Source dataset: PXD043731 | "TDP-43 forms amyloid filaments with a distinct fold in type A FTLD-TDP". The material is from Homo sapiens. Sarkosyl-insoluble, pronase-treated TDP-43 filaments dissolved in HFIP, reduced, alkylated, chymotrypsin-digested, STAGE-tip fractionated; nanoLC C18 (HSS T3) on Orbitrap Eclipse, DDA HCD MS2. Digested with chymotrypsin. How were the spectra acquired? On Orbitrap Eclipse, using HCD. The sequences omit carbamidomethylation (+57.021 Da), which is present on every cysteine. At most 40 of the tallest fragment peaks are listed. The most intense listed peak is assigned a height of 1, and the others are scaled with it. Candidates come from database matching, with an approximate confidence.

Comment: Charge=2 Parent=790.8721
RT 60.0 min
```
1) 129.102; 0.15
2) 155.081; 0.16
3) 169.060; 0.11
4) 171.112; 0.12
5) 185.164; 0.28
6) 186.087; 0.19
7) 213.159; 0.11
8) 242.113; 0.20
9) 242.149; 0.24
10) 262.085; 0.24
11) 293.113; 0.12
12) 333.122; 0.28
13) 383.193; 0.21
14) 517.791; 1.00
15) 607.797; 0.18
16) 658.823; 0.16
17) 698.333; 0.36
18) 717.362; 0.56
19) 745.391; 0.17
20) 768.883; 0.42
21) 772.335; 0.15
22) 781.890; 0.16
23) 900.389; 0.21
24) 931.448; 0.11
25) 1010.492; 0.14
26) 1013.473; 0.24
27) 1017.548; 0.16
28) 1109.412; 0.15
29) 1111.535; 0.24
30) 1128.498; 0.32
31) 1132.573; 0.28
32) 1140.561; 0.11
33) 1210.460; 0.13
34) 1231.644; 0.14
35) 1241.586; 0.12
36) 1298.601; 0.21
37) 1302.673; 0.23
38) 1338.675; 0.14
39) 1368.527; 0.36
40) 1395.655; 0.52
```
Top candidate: GQPGLDIQSRSMEY (prob. 0.99)
Calculated mass: 1579.7301 Da
Precursor error: -0.3 ppm
Share of listed intensity explained: 29%
Bond coverage: 7 of 13
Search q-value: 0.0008
Species: Homo sapiens
Fragment annotation: 772.34 -> y6; 900.39 -> y7; 1013.47 -> y8; 1128.50 -> y9; 1241.59 -> y10; 1298.60 -> y11; 1395.66 -> y12; 698.33 -> y12^2+; 186.09 -> b2; 293.11 -> y2-18; 169.06 -> b2-17; 383.19 -> int PGLD